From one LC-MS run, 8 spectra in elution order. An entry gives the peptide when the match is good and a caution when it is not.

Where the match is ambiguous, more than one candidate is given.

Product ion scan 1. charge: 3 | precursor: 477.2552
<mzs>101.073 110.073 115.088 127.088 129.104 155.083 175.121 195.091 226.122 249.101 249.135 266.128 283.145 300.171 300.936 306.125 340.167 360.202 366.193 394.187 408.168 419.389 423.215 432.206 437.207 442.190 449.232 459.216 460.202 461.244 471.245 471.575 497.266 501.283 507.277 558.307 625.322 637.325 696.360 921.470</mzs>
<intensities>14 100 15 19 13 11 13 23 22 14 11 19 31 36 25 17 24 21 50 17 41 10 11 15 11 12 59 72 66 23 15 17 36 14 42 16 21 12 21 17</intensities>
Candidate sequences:
1) HQQLPQAQHNAR isolated at M+2 - 0.99
Elemental formula: C59H94N24O18
Bond coverage: 8 of 11
Peak labels:
m/z 101.073: imm(Q)
m/z 110.073: imm(H)
m/z 175.121: y1
m/z 226.122: int PQ
m/z 249.101: b2-NH3
m/z 249.135: y4++
m/z 266.128: b2
m/z 340.167: y6-NH3++
m/z 360.202: y3
m/z 366.193: a3
m/z 394.187: b3
m/z 461.244: y8++
m/z 497.266: y4
m/z 507.277: b4
m/z 625.322: y5
m/z 637.325: y11-NH3++
m/z 696.360: y6
m/z 921.470: y8

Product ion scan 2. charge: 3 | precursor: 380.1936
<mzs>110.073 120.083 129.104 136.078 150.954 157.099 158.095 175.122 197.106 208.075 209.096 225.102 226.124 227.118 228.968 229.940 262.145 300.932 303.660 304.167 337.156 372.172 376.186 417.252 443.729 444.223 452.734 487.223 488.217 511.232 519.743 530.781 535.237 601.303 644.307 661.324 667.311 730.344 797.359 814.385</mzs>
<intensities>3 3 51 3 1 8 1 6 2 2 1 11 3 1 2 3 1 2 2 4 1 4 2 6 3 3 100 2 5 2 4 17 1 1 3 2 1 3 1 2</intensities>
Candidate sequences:
1) VSHFYQNKD isolated at M+1 - 0.75
Peak labels:
m/z 110.073: imm(H)
m/z 120.083: imm(F)
m/z 136.078: imm(Y)
m/z 227.118: b4-H2O++
m/z 262.145: y2
m/z 376.186: y3
m/z 487.223: y4-NH3
m/z 511.232: y8-NH3++
m/z 519.743: y8++
m/z 667.311: y5
m/z 797.359: y6-NH3
m/z 814.385: y6

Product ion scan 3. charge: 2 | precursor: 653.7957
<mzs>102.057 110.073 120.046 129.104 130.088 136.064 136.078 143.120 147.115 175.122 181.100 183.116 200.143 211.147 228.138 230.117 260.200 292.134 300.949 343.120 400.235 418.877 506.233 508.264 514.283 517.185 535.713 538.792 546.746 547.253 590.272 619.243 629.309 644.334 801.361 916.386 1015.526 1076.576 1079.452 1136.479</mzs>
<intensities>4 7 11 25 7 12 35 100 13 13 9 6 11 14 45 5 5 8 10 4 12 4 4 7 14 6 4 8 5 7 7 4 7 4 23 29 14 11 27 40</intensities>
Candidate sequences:
1) (cam)-LGYDGDDNPQR - 0.85
Elemental formula: C53H79N17O22
Error: +14.0 ppm
Bond coverage: 8 of 10
Protein: Component of an iron-sulfur oxidase (lutB, A0A1D2KNF7)
Protein positions: 175-185
Peak labels:
m/z 136.078: imm(Y)
m/z 143.120: a1
m/z 175.122: y1
m/z 200.143: a2
m/z 228.138: b2
m/z 400.235: y3
m/z 506.233: b4
m/z 514.283: y4
m/z 629.309: y5
m/z 801.361: y7
m/z 916.386: y8
m/z 1079.452: y9
m/z 1136.479: y10

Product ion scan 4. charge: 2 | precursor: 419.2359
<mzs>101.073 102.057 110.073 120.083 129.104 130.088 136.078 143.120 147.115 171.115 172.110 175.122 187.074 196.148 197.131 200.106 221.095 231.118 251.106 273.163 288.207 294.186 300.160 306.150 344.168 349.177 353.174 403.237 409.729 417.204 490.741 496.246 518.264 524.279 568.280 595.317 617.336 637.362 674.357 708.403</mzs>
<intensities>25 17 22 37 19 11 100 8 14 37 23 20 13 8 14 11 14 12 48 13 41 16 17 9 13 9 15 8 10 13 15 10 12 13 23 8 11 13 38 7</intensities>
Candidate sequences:
1) QIVFSDK isolated at M+1 - 0.95
Elemental formula: C38H61N9O12
Bond coverage: 5 of 6
Peak labels:
m/z 101.073: a1
m/z 120.083: imm(F)
m/z 129.104: y1-H2O
m/z 130.088: y1-NH3
m/z 147.115: y1
m/z 349.177: y3
m/z 409.729: precursor-H2O++
m/z 496.246: y4
m/z 595.317: y5
m/z 708.403: y6

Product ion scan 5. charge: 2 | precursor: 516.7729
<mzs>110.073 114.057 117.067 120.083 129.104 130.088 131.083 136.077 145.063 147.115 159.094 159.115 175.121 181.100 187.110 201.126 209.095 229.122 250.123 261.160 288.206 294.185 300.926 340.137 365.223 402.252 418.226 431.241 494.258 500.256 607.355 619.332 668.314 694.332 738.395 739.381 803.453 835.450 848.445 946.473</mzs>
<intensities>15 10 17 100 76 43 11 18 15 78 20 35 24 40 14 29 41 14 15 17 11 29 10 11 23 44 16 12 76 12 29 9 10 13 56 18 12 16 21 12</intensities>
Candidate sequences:
1) NT(-h2o)PMLEAFK - 0.90
Elemental formula: C47H73N11O13S
Error: +19.6 ppm
Bond coverage: 6 of 8
Protein: Cell division protein FtsZ (ftsZ, A0A1D2K4K9)
Protein positions: 176-184
Peak labels:
m/z 120.083: imm(F)
m/z 129.104: y1-H2O
m/z 130.088: y1-NH3
m/z 147.115: y1
m/z 181.100: int T(-h2o)P
m/z 294.185: y2
m/z 365.223: y3
m/z 418.226: y7++
m/z 607.355: y5
m/z 668.314: b6
m/z 738.395: y6
m/z 835.450: y7

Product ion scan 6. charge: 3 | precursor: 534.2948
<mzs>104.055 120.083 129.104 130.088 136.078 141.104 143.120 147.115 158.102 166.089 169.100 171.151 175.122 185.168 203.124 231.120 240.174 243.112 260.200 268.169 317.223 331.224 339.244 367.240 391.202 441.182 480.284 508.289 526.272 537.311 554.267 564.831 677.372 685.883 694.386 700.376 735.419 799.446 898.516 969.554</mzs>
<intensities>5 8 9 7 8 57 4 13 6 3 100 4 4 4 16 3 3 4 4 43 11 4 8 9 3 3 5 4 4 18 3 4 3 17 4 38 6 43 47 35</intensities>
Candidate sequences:
1) MVNQIIVDELN(deam)RR - 0.75
Peak labels:
m/z 104.055: imm(M)
m/z 175.122: y1
m/z 203.124: a2
m/z 231.120: b2
m/z 331.224: y2
m/z 508.289: y8++
m/z 564.831: y9++
m/z 677.372: y11-NH3++
m/z 685.883: y11++
m/z 735.419: y12++

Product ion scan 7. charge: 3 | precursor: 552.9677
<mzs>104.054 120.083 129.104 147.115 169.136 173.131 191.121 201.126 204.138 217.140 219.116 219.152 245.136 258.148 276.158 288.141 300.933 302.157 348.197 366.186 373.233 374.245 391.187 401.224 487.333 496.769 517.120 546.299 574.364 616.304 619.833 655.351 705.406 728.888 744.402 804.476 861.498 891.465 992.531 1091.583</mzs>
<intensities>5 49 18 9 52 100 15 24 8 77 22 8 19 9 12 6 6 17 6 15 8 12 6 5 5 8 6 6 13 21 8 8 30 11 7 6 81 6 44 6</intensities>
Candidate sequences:
1) SLFAFVTFKPQN(deam)EK - 0.98
Elemental formula: C79H117N17O22
Error: +15.3 ppm
Bond coverage: 11 of 13
Peak labels:
m/z 120.083: imm(F)
m/z 129.104: y1-H2O
m/z 147.115: y1
m/z 173.131: a2
m/z 201.126: b2
m/z 258.148: y2-H2O
m/z 276.158: y2
m/z 348.197: b3
m/z 366.186: int FAF
m/z 391.187: y3
m/z 401.224: b4-H2O
m/z 496.769: y8++
m/z 546.299: y9++
m/z 616.304: y5
m/z 619.833: y10++
m/z 655.351: y11++
m/z 728.888: y12++
m/z 744.402: y6
m/z 891.465: y7
m/z 992.531: y8
m/z 1091.583: y9

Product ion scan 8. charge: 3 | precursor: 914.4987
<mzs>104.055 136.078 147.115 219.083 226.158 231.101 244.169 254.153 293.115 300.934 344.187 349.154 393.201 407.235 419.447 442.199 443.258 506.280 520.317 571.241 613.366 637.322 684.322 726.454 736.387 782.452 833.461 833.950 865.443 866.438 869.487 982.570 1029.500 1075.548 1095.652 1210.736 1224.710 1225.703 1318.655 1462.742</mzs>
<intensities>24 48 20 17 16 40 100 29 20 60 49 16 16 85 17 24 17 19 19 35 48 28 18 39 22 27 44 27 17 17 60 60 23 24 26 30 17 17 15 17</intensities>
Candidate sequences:
1) TELVGLIGYEPSEQEIISYVLYPK isolated at M+1 - 0.99
Elemental formula: C128H198N26O40
Bond coverage: 15 of 23
Protein: Pyruvate carboxylase (CNY62_02285, A0A1D2LTM3)
Protein positions: 958-981
Peak labels:
m/z 136.078: imm(Y)
m/z 147.115: y1
m/z 226.158: y2-H2O
m/z 231.101: b2
m/z 244.169: y2
m/z 293.115: int YE
m/z 344.187: b3
m/z 407.235: y3
m/z 442.199: int PSEQ
m/z 443.258: b4
m/z 520.317: y4
m/z 571.241: int PSEQE
m/z 613.366: b6
m/z 726.454: b7
m/z 782.452: y6
m/z 833.461: y14++
m/z 869.487: y7
m/z 982.570: y8
m/z 1095.652: y9
m/z 1224.710: y10
m/z 1225.703: y10 13C

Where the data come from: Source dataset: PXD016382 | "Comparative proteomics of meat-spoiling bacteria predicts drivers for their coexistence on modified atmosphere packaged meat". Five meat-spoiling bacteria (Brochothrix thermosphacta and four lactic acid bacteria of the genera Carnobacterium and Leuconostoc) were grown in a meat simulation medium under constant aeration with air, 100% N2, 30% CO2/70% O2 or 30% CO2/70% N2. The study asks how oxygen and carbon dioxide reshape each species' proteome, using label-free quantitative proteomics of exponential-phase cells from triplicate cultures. Experimental condition: material: bacterial cells; medium: meat simulation medium; time: exponential growth phase. The proteins were cleaved with trypsin. Spectra were recorded on Q Exactive HF-X using HCD fragmentation.